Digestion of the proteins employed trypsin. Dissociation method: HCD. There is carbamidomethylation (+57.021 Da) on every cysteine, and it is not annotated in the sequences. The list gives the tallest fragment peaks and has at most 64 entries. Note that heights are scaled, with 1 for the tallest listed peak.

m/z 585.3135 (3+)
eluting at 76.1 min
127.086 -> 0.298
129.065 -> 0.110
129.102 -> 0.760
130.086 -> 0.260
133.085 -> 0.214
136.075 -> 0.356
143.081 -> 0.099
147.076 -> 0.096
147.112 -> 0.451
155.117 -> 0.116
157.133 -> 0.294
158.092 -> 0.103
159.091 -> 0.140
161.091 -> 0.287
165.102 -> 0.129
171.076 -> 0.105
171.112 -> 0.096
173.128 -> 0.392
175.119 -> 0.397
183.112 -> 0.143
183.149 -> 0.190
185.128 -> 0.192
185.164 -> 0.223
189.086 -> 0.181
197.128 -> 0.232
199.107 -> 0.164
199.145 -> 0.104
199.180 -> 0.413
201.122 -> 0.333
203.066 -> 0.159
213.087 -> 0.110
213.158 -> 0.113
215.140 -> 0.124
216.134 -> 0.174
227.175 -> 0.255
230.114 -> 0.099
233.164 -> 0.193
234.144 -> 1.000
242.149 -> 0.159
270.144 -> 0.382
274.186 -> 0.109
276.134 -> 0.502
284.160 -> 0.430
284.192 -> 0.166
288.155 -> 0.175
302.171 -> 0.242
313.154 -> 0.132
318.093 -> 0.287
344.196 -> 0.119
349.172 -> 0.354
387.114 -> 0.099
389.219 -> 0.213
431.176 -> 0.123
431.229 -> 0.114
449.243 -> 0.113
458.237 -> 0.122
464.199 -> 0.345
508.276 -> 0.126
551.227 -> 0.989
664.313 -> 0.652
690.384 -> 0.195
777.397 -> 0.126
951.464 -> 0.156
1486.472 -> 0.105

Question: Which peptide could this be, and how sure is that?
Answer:
  TSLFQLLSSIISDDSK [99%]

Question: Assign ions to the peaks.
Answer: y1-H2O at 129.10, y1-NH3 at 130.09, y1 at 147.11, a2 at 161.09, b2-H2O at 171.08, b2 at 189.09, y2-H2O at 216.13, y2 at 234.14, int. LSS-H2O at 270.14, b3-H2O at 284.16, int. LSS at 288.16, b3 at 302.17, int. SDD at 318.09, y3 at 349.17, int. LFQ at 389.22, int. ISDD at 431.18, b4-H2O at 431.23, b4 at 449.24, y4 at 464.20, y5 at 551.23, y6 at 664.31, b6 at 690.38, y7 at 777.40, y9 at 951.46

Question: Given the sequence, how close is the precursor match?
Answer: Calculated m/z: 585.3121; error: +2.3 ppm.

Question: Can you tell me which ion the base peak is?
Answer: m/z 234.144, ion y2, the last 2 residues (SK), charge 1+.

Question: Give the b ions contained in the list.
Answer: b2, b3, b4 and b6.